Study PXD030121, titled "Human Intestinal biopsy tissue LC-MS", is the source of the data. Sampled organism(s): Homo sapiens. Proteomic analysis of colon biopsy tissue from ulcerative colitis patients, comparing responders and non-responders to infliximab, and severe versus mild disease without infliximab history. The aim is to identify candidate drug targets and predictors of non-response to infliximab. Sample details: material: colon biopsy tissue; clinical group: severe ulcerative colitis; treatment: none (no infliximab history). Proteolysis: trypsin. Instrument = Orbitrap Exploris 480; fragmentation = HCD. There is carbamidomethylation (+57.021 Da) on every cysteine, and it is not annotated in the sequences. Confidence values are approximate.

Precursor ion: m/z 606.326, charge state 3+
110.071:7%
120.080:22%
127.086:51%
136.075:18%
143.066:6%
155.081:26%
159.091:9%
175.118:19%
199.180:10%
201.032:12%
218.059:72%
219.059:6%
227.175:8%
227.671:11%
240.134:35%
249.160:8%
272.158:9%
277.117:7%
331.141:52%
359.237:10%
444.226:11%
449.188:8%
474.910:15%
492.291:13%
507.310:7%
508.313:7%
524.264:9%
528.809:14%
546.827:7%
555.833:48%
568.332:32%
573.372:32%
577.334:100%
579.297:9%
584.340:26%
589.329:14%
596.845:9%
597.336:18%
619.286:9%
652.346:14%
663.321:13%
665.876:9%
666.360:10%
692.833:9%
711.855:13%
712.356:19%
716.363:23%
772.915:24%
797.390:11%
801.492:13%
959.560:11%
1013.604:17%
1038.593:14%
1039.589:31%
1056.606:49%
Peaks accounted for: 175.12 -> y1, 359.24 -> y3, 573.37 -> y5, 801.49 -> y7, 959.56 -> y9, 1056.61 -> y10, 528.81 -> y10^2+, 577.33 -> y11^2+, 218.06 -> b2, 331.14 -> b3, 444.23 -> b4, 1038.59 -> y10-H2O, 1039.59 -> y10-NH3, 568.33 -> y11-H2O^2+, 596.85 -> y12-H2O^2+, 597.34 -> y12-NH3^2+, 127.09 -> int(GP-CO), 155.08 -> int(GP), 199.18 -> int(LL-CO), 227.18 -> int(LL), 136.08 -> Imm-Y
Peptide call: GCLLYGPPGTGK(+43.01)TLLAR (confidence 85%)
Chemical formula: C80H133N23O23S
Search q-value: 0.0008
Protein: 26S proteasome regulatory subunit 10B (PSMC6, P62333)
Location: 169-185
Organism: Homo sapiens
Observed mass: 1815.956 Da